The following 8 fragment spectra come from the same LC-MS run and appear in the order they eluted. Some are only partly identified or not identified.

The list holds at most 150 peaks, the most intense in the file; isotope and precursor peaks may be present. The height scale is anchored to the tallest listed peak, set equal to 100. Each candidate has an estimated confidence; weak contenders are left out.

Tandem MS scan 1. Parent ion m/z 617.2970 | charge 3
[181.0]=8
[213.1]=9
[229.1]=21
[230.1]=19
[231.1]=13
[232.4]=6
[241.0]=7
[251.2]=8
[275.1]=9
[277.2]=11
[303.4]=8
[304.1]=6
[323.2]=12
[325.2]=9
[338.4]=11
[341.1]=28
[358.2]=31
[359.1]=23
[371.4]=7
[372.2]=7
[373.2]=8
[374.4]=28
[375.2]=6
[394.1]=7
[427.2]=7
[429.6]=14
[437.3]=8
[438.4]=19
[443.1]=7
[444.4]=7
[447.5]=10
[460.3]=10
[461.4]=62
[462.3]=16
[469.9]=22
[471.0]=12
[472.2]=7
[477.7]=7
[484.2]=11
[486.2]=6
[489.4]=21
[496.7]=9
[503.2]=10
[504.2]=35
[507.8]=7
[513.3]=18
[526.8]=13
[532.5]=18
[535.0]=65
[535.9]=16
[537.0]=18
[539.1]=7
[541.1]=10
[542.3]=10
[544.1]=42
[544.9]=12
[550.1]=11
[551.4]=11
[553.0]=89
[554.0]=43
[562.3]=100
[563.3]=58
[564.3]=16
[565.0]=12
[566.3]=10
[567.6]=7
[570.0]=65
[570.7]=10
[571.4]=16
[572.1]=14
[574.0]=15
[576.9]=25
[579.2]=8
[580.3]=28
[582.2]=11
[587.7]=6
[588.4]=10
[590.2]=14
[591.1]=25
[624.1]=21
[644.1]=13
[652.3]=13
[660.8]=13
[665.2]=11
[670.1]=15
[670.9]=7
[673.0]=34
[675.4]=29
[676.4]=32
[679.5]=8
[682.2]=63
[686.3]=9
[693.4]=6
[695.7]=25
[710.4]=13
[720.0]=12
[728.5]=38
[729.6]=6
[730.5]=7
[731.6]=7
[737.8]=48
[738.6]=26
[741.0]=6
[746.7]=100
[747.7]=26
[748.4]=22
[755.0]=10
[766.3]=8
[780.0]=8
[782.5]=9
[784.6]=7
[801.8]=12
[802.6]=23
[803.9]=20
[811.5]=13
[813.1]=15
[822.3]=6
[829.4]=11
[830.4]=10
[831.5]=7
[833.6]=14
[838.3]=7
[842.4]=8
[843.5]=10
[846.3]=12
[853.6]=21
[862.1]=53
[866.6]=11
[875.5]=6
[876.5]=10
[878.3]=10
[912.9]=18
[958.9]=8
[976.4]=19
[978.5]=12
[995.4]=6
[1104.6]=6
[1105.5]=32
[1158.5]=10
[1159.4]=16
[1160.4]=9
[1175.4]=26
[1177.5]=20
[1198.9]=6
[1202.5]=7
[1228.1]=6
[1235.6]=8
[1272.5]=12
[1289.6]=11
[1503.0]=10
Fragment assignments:
303.4,y_2
374.4,y_3
461.4,y_4
562.3,y_5
675.4,y_6
875.5,y_8
438.4,y_8²⁺
682.2,y_12²⁺
570.0,y_15³⁺
1175.4,b_10
588.4,b_10²⁺
695.7,b_12²⁺
444.4,y_4-NH3
213.1,b_2-H2O
553.0,b_9²⁺ or y_10²⁺
746.7,y_7 or y_13²⁺
462.3,y_4 13C
Potential peptides:
- (fo)-DSQEEEKTEALTSAKR (75%)
- DS(fo)QEEEKTEALTSAKR (10%)
Too few site-determining ions to place the modification firmly.
Neutral mass: 1848.869 Da

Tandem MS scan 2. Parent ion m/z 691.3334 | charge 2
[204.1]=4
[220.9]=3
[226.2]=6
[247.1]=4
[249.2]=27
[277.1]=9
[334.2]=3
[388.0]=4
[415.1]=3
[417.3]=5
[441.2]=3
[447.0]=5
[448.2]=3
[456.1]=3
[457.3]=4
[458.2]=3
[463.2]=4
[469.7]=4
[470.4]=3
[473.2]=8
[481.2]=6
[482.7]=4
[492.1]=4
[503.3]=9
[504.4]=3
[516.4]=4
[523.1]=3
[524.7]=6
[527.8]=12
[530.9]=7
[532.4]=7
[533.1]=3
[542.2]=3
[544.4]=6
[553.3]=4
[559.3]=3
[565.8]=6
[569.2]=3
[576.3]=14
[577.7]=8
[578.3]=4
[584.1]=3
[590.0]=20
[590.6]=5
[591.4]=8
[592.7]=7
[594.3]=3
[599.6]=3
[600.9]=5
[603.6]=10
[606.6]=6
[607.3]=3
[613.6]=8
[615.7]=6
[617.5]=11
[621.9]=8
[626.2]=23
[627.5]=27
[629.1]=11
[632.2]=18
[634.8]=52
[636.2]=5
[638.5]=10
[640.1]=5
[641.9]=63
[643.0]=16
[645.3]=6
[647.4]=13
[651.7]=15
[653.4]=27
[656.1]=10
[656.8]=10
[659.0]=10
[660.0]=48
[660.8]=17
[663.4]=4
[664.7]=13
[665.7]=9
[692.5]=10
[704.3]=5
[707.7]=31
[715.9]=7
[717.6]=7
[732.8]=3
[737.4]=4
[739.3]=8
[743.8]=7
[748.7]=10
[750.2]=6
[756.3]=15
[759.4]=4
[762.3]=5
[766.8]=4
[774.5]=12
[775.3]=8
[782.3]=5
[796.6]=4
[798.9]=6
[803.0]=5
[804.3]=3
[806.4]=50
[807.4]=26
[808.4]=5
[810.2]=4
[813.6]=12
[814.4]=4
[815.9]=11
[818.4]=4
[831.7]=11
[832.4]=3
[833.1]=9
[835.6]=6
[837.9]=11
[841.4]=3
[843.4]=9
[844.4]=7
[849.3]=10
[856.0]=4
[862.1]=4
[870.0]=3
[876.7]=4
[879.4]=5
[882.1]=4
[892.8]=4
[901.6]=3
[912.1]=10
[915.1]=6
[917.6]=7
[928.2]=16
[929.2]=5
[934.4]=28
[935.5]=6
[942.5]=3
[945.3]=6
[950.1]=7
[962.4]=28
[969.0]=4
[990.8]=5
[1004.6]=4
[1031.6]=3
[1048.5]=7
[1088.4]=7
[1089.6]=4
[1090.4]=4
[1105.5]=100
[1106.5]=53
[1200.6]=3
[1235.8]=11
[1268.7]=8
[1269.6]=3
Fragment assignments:
503.3,y_4
806.4,y_7
934.4,y_8
1048.5,y_9
1105.5,y_10
634.8,y_11²⁺
277.1,b_2
576.3,b_5
879.4,b_8
1088.4,y_10-NH3
559.3,b_5-NH3
249.2,a_2
504.4,y_4 13C
807.4,y_7 13C
935.5,y_8 13C
1089.6,y_10-NH3 13C
1106.5,y_10 13C
Potential peptides:
- IYGNQDTSS(fo)QLK (80%)
Neutral mass: 1380.652 Da

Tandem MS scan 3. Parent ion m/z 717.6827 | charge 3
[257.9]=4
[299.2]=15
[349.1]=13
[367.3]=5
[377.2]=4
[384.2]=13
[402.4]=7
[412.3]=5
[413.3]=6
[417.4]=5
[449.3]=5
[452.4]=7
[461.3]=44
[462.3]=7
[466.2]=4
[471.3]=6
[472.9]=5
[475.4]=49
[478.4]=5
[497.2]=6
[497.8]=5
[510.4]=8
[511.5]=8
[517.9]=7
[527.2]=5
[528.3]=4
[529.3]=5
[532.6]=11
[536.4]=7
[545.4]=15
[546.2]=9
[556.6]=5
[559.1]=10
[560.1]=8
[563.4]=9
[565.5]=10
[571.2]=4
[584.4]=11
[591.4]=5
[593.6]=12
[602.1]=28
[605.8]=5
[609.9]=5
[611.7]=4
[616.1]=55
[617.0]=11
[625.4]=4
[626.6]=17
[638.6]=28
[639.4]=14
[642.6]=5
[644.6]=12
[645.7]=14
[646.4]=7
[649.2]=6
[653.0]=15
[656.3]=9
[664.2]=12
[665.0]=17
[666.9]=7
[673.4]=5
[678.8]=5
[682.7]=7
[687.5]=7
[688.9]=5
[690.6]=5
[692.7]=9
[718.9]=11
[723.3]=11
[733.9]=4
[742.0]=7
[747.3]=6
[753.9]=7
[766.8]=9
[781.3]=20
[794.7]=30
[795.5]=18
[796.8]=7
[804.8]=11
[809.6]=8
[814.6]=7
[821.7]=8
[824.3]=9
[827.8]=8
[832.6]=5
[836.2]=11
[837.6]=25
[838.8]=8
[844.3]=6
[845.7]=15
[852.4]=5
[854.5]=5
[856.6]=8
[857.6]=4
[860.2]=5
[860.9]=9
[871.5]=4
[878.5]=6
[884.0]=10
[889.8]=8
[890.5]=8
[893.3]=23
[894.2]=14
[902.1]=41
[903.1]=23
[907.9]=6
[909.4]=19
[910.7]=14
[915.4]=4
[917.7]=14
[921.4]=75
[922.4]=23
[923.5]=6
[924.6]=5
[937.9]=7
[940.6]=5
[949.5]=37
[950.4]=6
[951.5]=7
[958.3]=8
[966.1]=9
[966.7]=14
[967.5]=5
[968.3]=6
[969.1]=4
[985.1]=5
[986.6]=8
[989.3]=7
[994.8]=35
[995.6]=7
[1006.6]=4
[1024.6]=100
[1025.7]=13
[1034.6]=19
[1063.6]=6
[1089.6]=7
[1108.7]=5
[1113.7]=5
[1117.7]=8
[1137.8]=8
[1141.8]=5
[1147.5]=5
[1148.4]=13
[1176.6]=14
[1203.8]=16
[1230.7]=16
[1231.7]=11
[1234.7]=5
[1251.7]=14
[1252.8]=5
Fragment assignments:
377.2,y_3
563.4,y_5
824.3,y_7
921.4,y_8
1034.6,y_9
781.3,y_13²⁺
837.6,y_14²⁺
902.1,y_15²⁺
966.1,y_16²⁺
644.6,y_16³⁺
994.8,y_17²⁺
349.1,b_3
591.4,b_5
1117.7,b_9
1230.7,b_10
616.1,b_10²⁺
794.7,b_13²⁺
545.4,y_5-H2O
461.3,y_8²⁺ or b_4-NH3
922.4,y_8 13C
1231.7,b_10 13C
Potential peptides:
- YGQT(fo)IRPIC(cam)LPC(cam)TEGTTR (85%)
Neutral mass: 2150.026 Da; Order not shown by the fragments: R6-C9, C12-T13, E14-G15, T16-R18

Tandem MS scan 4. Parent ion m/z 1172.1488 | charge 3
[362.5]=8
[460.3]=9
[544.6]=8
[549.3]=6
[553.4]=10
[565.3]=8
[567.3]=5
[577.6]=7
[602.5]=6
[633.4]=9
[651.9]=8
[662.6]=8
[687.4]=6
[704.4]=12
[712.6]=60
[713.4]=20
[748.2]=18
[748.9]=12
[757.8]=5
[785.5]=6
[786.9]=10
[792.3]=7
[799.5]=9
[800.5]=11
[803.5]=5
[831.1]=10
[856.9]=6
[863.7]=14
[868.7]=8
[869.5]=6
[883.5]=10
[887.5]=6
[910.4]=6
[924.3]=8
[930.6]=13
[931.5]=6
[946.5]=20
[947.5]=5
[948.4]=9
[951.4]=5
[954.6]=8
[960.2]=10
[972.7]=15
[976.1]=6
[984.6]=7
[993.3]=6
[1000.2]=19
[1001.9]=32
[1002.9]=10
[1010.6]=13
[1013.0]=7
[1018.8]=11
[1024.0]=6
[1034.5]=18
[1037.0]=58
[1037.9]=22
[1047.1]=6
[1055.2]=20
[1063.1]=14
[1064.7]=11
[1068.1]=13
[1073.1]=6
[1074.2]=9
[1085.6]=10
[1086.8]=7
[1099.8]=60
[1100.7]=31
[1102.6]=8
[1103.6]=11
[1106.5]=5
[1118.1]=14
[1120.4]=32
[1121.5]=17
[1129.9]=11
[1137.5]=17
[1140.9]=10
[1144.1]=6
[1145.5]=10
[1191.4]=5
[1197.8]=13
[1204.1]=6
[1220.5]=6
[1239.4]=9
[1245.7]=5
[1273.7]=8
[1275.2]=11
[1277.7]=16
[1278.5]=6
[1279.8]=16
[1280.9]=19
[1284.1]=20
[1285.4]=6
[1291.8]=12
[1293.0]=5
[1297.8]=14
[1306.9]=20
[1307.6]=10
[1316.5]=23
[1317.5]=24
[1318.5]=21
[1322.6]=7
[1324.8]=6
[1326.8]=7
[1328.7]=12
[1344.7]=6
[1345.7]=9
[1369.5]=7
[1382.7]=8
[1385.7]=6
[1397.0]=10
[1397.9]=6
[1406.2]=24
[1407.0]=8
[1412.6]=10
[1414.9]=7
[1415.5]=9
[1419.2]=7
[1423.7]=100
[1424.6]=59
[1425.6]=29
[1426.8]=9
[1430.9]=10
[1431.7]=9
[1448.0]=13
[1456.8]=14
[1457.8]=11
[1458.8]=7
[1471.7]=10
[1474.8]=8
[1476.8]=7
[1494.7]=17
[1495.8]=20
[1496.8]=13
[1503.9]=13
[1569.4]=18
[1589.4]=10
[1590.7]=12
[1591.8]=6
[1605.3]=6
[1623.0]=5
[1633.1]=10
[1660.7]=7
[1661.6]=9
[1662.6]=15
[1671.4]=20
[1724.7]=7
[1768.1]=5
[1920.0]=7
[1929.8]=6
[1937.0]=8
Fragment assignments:
633.4,y_5
704.4,y_6
1034.5,y_9
1423.7,y_12
712.6,y_12²⁺
1494.7,y_13
748.2,y_13²⁺
1724.7,y_15
1099.8,y_19²⁺
1197.8,y_21²⁺
1277.7,y_22²⁺
1120.4,b_11
1316.5,b_13
1589.4,b_15
1660.7,b_16
831.1,b_16²⁺
1284.1,b_24²⁺
687.4,y_6-NH3
1145.5,y_10-H2O
1001.9,b_19-H2O²⁺
1037.0,b_20-H2O²⁺
1085.6,b_21-H2O²⁺
1275.2,b_24-H2O²⁺
960.2,b_18²⁺ or b_10
1010.6,b_19²⁺ or y_18-H2O²⁺
1121.5,b_11 13C
1424.6,y_12 13C
1495.8,y_13 13C
Potential peptides:
- GC(cam)GEGC(cam)GPQGC(cam)PVC(cam)LAEETAPYESNEAC(cam)GQLR selected as M+1 (85%)
Neutral mass: 3513.425 Da (M+1 peak); Order not shown by the fragments: G1-G10, P12-V13, C14-L15, E18-T19, P21-E23, N25-E26, C28-R32

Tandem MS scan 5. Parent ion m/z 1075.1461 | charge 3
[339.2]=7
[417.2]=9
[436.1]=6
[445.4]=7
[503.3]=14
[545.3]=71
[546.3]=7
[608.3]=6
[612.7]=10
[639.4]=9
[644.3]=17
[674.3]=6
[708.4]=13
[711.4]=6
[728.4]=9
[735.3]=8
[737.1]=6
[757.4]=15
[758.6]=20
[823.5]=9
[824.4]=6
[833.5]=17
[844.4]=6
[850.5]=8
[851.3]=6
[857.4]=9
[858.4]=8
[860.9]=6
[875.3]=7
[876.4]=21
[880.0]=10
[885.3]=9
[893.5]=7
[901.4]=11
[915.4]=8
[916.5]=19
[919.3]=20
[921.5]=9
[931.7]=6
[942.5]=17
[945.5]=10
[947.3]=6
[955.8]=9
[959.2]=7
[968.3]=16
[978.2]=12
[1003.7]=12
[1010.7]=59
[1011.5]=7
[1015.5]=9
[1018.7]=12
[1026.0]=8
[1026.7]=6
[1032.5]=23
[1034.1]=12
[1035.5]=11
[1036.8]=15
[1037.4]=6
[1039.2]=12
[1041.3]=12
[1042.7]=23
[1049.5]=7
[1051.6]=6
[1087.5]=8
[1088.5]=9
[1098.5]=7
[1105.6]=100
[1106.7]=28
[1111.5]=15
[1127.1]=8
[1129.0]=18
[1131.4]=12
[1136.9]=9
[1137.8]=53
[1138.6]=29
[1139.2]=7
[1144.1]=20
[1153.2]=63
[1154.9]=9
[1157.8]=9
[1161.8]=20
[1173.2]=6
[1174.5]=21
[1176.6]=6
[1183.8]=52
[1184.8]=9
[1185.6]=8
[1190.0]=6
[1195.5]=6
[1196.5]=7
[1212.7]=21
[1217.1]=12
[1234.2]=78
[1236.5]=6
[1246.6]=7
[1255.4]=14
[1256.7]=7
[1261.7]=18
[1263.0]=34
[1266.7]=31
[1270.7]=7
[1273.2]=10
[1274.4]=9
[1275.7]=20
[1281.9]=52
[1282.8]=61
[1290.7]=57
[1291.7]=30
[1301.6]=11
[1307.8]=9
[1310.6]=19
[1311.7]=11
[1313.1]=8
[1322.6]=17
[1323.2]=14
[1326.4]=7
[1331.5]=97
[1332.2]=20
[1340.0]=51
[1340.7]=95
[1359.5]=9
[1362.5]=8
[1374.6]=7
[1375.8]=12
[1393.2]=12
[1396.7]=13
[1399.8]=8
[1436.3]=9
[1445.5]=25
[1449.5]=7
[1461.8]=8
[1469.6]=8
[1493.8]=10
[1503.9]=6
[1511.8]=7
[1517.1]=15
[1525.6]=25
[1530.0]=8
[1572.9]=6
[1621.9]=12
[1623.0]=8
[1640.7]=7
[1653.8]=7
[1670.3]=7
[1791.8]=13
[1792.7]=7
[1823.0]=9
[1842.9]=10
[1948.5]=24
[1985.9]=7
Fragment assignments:
674.3,y_5
919.3,y_8
1105.6,y_9
1261.7,y_11
1375.8,y_12
1003.7,y_17²⁺
1111.5,y_19²⁺
1183.8,y_21²⁺
1234.2,y_22²⁺
1290.7,y_23²⁺
1396.7,y_25²⁺
644.3,b_6
757.4,b_7
915.4,b_9
1374.6,b_13
1503.9,b_14
1791.8,b_16
1010.7,b_19²⁺
1153.2,b_21²⁺
1196.5,b_22²⁺
1275.7,b_24²⁺
1525.6,b_28²⁺
1087.5,y_9-H2O
1088.5,y_9-NH3
1266.7,b_24-H2O²⁺
545.3,y_4 or b_5
823.5,b_15-H2O²⁺ or y_22³⁺
1340.0,b_25²⁺ or y_24²⁺
1436.3,b_27-H2O²⁺ or y_26-H2O²⁺
1445.5,y_26²⁺ or b_27²⁺
1106.7,y_9 13C
1792.7,b_16 13C
Potential peptides:
- C(cam)SSN(-nh3)LVLTGSSEREC(cam)QGNGVWSGTEPIC(cam)R (70%)
Neutral mass: 3222.416 Da

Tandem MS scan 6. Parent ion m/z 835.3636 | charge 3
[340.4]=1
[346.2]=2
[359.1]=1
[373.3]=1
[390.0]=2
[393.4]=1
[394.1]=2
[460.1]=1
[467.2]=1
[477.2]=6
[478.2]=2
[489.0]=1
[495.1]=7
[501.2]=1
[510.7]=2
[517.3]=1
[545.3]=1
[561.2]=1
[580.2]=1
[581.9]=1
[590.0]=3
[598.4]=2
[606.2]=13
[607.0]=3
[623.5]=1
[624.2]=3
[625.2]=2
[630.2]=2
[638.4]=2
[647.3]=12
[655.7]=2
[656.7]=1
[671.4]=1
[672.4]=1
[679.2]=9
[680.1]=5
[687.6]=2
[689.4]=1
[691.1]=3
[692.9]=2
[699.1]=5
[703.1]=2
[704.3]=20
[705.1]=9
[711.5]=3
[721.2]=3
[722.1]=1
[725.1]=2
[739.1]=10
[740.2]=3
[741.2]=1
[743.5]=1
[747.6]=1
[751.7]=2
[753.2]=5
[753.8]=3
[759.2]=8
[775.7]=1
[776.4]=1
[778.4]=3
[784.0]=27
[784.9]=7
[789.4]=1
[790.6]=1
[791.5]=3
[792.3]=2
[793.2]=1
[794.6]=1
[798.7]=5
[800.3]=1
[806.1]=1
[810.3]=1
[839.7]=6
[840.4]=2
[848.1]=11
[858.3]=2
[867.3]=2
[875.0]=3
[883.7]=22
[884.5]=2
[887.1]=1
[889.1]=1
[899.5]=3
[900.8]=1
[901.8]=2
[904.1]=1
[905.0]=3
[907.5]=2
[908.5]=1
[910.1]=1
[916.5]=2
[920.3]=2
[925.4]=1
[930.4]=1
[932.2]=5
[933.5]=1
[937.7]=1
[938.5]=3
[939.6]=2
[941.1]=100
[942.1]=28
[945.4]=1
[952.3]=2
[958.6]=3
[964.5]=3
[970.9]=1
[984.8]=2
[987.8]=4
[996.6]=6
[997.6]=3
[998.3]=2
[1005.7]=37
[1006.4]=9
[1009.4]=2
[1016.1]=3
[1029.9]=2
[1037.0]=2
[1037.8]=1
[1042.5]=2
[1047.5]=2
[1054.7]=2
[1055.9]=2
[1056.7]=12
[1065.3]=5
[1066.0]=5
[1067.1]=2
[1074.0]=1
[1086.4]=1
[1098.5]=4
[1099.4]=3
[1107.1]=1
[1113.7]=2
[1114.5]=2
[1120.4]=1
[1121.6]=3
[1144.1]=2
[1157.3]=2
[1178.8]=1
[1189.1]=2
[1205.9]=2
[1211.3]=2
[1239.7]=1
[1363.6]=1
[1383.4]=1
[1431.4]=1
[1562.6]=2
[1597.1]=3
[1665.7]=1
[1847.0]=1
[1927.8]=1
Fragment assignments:
679.2,y_5
778.4,y_6
510.7,y_8²⁺
1121.6,y_9
590.0,y_10²⁺
647.3,y_11²⁺
784.0,y_13²⁺
848.1,y_14²⁺
883.7,y_15²⁺
941.1,y_16²⁺
1005.7,y_17²⁺
1055.9,y_18²⁺
394.1,b_3
495.1,b_4
624.2,b_5
739.1,b_6
477.2,b_4-H2O
721.2,b_6-H2O
606.2,b_10²⁺ or b_5-H2O
704.3,y_12²⁺ or y_18³⁺
478.2,b_4-H2O 13C
680.1,y_5 13C
722.1,b_6-H2O 13C
740.2,b_6 13C
Potential peptides:
- C(pyrocam)SYTEDAQC(cam)IDGTIEVPKC(cam)FK (70%)
Neutral mass: 2503.069 Da

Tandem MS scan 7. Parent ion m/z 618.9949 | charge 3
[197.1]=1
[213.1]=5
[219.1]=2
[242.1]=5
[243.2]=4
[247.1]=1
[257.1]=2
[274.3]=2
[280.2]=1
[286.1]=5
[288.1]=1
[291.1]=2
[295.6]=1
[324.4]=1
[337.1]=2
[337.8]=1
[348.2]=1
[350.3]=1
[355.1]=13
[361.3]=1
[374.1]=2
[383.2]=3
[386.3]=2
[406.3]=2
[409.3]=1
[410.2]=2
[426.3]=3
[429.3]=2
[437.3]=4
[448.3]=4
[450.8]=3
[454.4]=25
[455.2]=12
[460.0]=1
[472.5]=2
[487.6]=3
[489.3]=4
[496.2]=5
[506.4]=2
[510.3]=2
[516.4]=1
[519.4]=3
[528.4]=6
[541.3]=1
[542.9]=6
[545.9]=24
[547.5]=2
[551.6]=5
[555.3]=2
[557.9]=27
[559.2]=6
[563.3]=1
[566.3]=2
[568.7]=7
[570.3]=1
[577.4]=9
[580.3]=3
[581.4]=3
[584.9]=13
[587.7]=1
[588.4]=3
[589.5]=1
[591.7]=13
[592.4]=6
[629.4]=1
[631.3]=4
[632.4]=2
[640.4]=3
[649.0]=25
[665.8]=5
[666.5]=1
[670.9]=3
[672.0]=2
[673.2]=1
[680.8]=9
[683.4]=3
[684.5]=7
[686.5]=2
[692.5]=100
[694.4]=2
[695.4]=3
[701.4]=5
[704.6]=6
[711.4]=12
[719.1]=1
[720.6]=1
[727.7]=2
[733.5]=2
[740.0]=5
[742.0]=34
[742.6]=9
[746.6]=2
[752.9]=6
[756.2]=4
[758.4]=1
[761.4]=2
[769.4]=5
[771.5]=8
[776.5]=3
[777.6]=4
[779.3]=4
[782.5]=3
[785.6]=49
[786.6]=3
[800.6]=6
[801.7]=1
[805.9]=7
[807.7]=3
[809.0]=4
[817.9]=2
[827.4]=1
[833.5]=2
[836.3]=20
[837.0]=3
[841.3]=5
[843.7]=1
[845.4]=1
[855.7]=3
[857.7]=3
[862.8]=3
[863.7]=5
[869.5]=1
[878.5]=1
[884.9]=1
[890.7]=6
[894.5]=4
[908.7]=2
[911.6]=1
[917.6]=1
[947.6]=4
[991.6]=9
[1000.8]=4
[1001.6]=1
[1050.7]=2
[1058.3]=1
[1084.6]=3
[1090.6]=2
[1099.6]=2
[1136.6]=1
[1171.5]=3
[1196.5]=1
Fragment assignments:
684.5,y_6
771.5,y_7
528.4,y_9²⁺
584.9,y_10²⁺
649.0,y_11²⁺
742.0,y_13²⁺
785.6,y_14²⁺
836.3,y_15²⁺
557.9,y_15³⁺
286.1,b_3
800.6,b_8
947.6,b_9
1084.6,b_10
1171.5,b_11
355.1,b_4-H2O
577.4,b_11-H2O²⁺
454.4,y_4-H2O or b_5-H2O
692.5,y_12²⁺ or b_13²⁺
801.7,b_8 13C
Potential peptides:
- (fo)-GVTSVSQIFHSPDLAIR (85%)
Neutral mass: 1853.963 Da; Order not shown by the fragments: G1-V2, V5-S6, P12-R17

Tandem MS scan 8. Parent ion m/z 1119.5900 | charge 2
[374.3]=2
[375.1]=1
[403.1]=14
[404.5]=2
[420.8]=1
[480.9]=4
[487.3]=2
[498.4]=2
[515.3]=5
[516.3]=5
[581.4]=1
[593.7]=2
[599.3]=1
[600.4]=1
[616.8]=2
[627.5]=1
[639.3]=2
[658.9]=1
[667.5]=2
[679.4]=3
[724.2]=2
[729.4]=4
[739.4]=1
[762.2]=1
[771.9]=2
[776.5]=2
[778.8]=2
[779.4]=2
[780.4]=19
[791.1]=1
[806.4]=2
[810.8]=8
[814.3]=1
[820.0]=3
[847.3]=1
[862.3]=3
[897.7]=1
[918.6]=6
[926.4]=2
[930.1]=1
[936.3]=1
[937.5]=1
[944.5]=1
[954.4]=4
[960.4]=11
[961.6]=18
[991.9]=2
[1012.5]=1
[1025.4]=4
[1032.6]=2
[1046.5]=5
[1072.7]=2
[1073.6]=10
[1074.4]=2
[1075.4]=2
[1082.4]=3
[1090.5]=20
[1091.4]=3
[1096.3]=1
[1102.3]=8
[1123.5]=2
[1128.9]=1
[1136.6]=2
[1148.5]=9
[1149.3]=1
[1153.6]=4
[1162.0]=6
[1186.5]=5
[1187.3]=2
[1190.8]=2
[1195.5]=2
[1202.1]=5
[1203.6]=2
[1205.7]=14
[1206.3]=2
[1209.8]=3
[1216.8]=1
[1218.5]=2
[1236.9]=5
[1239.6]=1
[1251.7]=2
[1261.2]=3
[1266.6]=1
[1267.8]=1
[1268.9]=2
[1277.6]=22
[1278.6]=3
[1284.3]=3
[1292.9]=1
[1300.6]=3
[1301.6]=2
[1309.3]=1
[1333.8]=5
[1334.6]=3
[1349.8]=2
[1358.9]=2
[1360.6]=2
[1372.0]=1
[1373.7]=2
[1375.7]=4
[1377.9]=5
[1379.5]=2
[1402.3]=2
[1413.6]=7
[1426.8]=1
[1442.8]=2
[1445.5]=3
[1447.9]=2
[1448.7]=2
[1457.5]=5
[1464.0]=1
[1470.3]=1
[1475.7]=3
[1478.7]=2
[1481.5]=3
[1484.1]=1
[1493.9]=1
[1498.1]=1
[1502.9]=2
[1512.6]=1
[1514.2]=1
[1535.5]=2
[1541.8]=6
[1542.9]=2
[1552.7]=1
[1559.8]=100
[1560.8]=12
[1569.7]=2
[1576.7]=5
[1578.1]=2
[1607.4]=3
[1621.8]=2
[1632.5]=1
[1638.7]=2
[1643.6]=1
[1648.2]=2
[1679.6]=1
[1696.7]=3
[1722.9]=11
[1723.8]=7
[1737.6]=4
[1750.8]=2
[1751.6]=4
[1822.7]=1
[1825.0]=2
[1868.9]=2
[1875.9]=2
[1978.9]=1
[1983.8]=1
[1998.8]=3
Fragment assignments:
374.3,y_3
487.3,y_4
961.6,y_8
1090.5,y_9
1205.7,y_10
1333.8,y_11
667.5,y_11²⁺
1559.8,y_13
780.4,y_13²⁺
1722.9,y_14
918.6,y_15²⁺
403.1,b_3
516.3,b_4
679.4,b_5
1148.5,b_9
1277.6,b_10
1475.7,b_12
1073.6,y_9-NH3
1541.8,y_13-H2O
1074.4,y_9-NH3 13C
1091.4,y_9 13C
1149.3,b_9 13C
1278.6,b_10 13C
1334.6,y_11 13C
1542.9,y_13-H2O 13C
1560.8,y_13 13C
Potential peptides:
- (fo)-QVFLYPEKDEPTYILNIK (90%)
Neutral mass: 2237.165 Da; Order not shown by the fragments: Q1-F3, P6-E7, P11-T12, Y13-I14, N16-K18

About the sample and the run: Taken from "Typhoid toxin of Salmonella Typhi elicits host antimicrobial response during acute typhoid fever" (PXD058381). Species sampled: Homo sapiens. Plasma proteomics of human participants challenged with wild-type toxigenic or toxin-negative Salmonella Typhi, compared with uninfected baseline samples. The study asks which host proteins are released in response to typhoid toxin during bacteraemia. Sample conditions: material: blood plasma, immunodepleted of 14 abundant proteins. Protease for the digest: trypsin. Instrument = LTQ Orbitrap Elite; fragmentation = CID. Fragment tolerance: 0.5 m/z.